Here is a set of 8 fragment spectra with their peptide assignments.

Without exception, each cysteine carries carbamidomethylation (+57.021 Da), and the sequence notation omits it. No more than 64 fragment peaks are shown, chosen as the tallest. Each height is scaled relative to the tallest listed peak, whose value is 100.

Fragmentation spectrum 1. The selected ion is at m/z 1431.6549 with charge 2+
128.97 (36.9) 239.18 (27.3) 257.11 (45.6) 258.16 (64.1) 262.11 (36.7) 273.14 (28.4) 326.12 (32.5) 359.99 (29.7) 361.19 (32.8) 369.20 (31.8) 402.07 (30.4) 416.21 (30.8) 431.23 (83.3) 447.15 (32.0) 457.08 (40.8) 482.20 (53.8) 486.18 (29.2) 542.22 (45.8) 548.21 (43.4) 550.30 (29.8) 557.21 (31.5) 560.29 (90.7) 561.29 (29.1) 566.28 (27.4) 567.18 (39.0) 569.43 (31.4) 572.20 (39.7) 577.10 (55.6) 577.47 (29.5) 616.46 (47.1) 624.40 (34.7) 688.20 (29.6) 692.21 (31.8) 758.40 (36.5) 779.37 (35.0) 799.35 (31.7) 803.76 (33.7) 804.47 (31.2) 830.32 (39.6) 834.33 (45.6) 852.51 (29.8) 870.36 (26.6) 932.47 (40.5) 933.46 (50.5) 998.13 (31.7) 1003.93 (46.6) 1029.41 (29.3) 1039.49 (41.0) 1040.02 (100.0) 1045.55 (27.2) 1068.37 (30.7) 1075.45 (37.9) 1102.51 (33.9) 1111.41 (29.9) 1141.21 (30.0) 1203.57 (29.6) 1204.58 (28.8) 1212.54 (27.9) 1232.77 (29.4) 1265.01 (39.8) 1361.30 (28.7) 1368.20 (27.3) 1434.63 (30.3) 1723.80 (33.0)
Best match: ETLSSSDEDEFTSGQFGLQMIEGVQK (fairly confident, 90%)
Formula: C121H188N30O48S
Precursor mass error: +1.4 ppm
Cleavages seen: 6 of 25
Protein's organism: Trichodesmium erythraeum
Measured neutral mass: 2861.295 Da
Peaks accounted for:
257.11,y(2)-18
326.12,b(3)-18
431.23,y(4) or b(4)
560.29,y(5)
561.29,y(5) iso1
577.47,a(6)
804.47,y(7)
932.47,y(8)
1045.55,y(9)
1075.45,b(10)-18
1102.51,y(10)
1212.54,a(11)
1232.77,y(11)-17
1434.63,y(13)

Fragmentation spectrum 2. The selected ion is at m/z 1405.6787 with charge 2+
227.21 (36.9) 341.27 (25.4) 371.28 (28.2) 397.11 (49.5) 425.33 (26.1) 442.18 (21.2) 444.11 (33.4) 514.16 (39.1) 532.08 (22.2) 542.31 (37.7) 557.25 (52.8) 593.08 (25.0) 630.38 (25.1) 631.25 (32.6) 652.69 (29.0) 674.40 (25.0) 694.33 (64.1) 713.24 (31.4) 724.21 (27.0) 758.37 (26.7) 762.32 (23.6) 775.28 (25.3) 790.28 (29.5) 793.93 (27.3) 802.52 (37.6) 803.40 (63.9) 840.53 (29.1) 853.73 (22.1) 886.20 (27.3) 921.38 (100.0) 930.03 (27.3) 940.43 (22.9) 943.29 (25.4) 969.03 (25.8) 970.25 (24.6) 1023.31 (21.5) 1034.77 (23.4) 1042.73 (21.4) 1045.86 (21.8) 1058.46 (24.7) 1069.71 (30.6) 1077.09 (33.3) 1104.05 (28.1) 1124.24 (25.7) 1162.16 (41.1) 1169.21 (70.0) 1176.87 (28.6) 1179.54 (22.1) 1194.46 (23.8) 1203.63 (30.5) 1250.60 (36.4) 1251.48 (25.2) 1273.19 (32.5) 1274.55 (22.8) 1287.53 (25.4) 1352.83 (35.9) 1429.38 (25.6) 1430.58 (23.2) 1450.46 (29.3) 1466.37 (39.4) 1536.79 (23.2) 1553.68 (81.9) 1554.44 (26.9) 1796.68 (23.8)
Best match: LITPWGFSNIQSSENNTINYQNNR (fairly confident, 90%)
Formula: C122H184N36O41
Precursor mass error: +0.3 ppm
Cleavages seen: 6 of 23
Protein's organism: Trichodesmium erythraeum
Measured neutral mass: 2809.343 Da
Peaks accounted for:
227.21,b(2)
425.33,b(4)
694.33,y(5)
790.28,y(6)-18
921.38,y(7)
1250.60,y(10)
1251.48,y(10) iso1
1553.68,y(13)

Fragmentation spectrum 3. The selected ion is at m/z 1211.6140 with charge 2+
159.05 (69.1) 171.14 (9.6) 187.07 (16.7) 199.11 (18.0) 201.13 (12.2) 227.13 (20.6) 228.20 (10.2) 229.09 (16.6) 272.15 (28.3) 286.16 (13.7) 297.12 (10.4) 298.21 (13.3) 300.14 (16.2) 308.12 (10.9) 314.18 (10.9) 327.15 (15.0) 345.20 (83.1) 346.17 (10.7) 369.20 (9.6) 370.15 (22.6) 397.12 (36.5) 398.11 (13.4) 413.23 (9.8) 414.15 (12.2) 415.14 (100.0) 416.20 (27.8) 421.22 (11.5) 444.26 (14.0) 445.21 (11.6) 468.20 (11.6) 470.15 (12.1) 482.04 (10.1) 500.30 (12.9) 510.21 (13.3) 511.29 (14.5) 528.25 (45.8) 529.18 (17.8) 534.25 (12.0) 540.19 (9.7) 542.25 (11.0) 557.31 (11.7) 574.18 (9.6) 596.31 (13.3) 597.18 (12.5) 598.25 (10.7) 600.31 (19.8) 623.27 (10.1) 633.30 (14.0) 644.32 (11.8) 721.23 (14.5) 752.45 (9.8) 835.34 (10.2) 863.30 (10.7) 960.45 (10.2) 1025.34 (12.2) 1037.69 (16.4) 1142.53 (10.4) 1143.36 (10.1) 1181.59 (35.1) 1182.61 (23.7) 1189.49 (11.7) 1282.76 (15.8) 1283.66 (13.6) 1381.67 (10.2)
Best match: EVWIINPTVFEM[+15.9949]STDSLVPTK (fairly confident, 90%)
Formula: C110H172N24O35S
Precursor mass error: -0.1 ppm
Cleavages seen: 7 of 20
Protein's organism: Trichodesmium erythraeum
Measured neutral mass: 2421.213 Da
Peaks accounted for:
159.05,W immonium
201.13,a(2)
229.09,b(2)
327.15,y(3)-18
345.20,y(3)
397.12,b(3)-18
398.11,b(3)-18 iso1
415.14,b(3)
416.20,b(3) iso1
444.26,y(4)
500.30,a(4)
510.21,b(4)-18
528.25,b(4)
529.18,b(4) iso1
557.31,y(5)
623.27,b(5)-18
644.32,y(6)
835.34,b(7)-17
1181.59,b(10)-18

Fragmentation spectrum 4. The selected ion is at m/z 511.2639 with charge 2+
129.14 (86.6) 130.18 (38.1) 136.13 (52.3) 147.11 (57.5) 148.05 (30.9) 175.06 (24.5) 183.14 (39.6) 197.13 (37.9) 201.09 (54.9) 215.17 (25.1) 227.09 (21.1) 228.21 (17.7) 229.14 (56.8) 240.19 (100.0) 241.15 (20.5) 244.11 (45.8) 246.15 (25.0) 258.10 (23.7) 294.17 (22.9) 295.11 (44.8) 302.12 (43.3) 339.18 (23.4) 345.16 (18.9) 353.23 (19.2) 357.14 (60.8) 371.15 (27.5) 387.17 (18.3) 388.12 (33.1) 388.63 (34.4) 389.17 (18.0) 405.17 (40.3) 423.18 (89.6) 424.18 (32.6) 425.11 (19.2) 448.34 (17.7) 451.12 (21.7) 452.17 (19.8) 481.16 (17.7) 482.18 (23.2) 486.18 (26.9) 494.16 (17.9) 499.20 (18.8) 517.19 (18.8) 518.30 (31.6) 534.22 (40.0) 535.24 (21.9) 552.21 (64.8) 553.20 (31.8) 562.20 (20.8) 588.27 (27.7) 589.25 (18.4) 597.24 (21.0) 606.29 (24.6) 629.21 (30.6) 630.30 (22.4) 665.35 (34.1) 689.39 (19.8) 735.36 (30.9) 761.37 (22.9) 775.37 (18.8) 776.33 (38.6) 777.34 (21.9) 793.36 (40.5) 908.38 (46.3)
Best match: LDQLEKFE (confident, 99%)
Formula: C46H72N10O16
Precursor mass error: +0.5 ppm
Cleavages seen: 7 of 7
Protein's organism: Trichodesmium erythraeum
Measured neutral mass: 1020.513 Da
Peaks accounted for:
148.05,y(1)
201.09,a(2)
229.14,b(2)
295.11,y(2)
339.18,b(3)-18
357.14,b(3)
423.18,y(3)
424.18,y(3) iso1
552.21,y(4)
553.20,y(4) iso1
665.35,y(5)
775.37,y(6)-18
793.36,y(6)
908.38,y(7)

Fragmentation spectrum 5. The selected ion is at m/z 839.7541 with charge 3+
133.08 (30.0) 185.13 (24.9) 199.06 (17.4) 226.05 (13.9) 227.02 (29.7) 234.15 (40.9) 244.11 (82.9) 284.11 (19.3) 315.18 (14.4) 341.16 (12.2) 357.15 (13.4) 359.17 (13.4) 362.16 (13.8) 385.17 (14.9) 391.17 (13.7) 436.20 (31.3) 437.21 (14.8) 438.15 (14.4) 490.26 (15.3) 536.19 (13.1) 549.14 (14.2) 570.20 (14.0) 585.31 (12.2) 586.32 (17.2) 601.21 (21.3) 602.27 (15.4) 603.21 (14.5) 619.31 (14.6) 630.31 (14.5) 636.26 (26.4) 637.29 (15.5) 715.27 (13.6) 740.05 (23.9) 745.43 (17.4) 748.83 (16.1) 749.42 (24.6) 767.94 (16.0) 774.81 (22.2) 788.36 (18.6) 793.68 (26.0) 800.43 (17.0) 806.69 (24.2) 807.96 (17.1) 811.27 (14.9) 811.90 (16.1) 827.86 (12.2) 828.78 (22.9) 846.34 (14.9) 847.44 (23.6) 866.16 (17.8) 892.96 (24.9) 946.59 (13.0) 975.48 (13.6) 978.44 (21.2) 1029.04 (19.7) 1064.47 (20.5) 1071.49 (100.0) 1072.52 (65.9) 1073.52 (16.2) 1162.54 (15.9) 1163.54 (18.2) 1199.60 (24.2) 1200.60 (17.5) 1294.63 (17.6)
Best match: DQFATGIIQDNDKPPQISISDSK (confident, 99%)
Formula: C108H173N29O40
Precursor mass error: +0.4 ppm
Cleavages seen: 11 of 22
Protein's organism: Trichodesmium erythraeum
Measured neutral mass: 2516.240 Da
Peaks accounted for:
226.05,b(2)-18
227.02,b(2)-17
234.15,y(2)
244.11,b(2)
391.17,b(3)
436.20,y(4)
549.14,y(5)
619.31,y(6)-17
636.26,y(6)
749.42,y(7)
811.90,b(15)-18(2+)
846.34,b(8)
892.96,y(16)(2+)
1071.49,y(10)
1072.52,y(10) iso1
1199.60,y(11)
1200.60,y(11) iso1

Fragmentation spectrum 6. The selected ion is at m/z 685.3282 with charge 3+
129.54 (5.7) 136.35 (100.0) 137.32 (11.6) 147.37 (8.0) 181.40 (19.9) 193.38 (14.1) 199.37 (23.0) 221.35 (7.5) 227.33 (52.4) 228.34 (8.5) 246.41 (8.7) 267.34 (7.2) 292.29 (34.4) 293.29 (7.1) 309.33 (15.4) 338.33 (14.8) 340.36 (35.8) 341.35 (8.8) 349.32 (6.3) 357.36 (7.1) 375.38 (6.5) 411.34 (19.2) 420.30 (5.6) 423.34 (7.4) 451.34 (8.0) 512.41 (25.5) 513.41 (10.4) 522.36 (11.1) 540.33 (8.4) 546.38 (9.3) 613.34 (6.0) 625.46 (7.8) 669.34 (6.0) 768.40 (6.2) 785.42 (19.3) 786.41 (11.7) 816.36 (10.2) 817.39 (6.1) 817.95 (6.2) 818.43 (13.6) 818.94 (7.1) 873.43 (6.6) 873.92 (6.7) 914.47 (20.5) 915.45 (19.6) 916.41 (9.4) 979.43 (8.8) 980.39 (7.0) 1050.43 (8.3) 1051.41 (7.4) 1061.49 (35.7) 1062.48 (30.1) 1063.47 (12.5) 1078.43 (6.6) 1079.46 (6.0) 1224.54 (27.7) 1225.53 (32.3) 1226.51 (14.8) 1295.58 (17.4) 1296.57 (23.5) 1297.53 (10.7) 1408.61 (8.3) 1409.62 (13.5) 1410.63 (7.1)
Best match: AGYQPELAYFECLHEVK (confident, 99%)
Formula: C94H136N22O28S
Precursor mass error: +0.6 ppm
Cleavages seen: 11 of 16
Protein's organism: Trichodesmium erythraeum
Measured neutral mass: 2052.963 Da
Peaks accounted for:
292.29,b(3)
357.36,y(3)-18
375.38,y(3)
420.30,b(4)
512.41,y(4)
513.41,y(4) iso1
522.36,y(8)-18(2+)
625.46,y(5)
768.40,y(6)-17
785.42,y(6)
786.41,y(6) iso1
817.95,y(13)(2+)
914.47,y(7)
1061.49,y(8)
1062.48,y(8) iso1
1224.54,y(9)
1295.58,y(10)
1408.61,y(11)

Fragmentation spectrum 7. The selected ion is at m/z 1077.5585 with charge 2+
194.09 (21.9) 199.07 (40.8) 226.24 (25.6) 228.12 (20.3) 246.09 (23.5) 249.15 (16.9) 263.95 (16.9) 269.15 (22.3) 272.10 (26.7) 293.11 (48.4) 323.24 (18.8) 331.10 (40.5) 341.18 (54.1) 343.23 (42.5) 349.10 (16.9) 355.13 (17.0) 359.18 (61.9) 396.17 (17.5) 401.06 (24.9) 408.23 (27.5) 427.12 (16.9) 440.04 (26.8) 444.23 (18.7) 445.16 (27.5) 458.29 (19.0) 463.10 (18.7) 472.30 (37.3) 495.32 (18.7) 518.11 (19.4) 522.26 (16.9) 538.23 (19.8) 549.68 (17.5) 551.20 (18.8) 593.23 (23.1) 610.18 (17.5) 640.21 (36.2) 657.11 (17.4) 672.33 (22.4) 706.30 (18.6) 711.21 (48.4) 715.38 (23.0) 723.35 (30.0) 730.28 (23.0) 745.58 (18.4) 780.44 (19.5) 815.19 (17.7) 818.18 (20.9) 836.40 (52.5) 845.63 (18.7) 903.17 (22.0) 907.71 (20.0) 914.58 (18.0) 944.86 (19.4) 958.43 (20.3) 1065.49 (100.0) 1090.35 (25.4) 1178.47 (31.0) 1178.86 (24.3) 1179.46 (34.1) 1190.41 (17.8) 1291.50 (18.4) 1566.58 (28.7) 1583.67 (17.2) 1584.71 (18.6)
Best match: ISTGIVYEIINDLNNSFNK (confident, 99%)
Formula: C96H152N24O32
Precursor mass error: +0.9 ppm
Cleavages seen: 10 of 18
Protein's organism: Trichodesmium erythraeum
Measured neutral mass: 2153.102 Da
Peaks accounted for:
331.10,a(4)
341.18,b(4)-18
359.18,b(4)
408.23,y(3)
444.23,a(5)
472.30,b(5)
495.32,y(4)
706.30,y(6)-17
711.21,y(12)(2+)
723.35,y(6)
836.40,y(7)
958.43,b(9)-18
1065.49,y(9)
1178.47,y(10)
1583.67,y(13)
1584.71,y(13) iso1

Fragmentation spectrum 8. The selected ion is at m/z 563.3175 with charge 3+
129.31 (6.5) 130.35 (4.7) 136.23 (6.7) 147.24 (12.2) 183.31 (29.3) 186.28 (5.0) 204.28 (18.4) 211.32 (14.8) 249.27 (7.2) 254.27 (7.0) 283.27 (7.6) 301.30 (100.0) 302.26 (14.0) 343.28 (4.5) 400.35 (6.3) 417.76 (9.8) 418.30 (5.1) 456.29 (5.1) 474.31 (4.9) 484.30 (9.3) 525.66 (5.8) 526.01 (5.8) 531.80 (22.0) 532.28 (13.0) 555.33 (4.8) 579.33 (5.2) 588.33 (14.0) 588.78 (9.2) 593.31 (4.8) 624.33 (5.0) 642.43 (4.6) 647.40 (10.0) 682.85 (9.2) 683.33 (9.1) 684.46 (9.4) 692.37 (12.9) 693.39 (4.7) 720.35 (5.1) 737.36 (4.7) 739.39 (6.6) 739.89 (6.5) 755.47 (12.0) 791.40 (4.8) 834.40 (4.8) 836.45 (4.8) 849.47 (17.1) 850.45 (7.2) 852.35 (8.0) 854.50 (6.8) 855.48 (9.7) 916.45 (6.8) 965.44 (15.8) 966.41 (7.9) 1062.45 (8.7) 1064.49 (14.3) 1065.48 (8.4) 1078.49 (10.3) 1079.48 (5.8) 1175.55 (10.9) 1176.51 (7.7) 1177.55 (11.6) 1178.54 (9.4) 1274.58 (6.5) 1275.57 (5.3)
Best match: IPLGTDVHNVELVPGK (confident, 99%)
Formula: C76H126N20O23
Precursor mass error: +0.1 ppm
Cleavages seen: 10 of 15
Protein's organism: Trichodesmium erythraeum
Measured neutral mass: 1686.931 Da
Peaks accounted for:
147.24,y(1)
183.31,a(2)
186.28,y(2)-18
204.28,y(2)
211.32,b(2)
283.27,y(3)-18
301.30,y(3)
400.35,y(4)
474.31,b(9)(2+)
588.33,b(11)(2+)
642.43,y(6)
682.85,y(13)(2+)
739.39,y(14)(2+)
855.48,y(8)
1175.55,b(11)
1176.51,b(11) iso1

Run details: Taxon: Trichodesmium erythraeum IMS101. Recorded for this sample: strain: IMS101. The proteins underwent trypsin digestion. Run on Orbitrap Fusion. Low-resolution MS/MS; allow 0.5 m/z on fragment masses.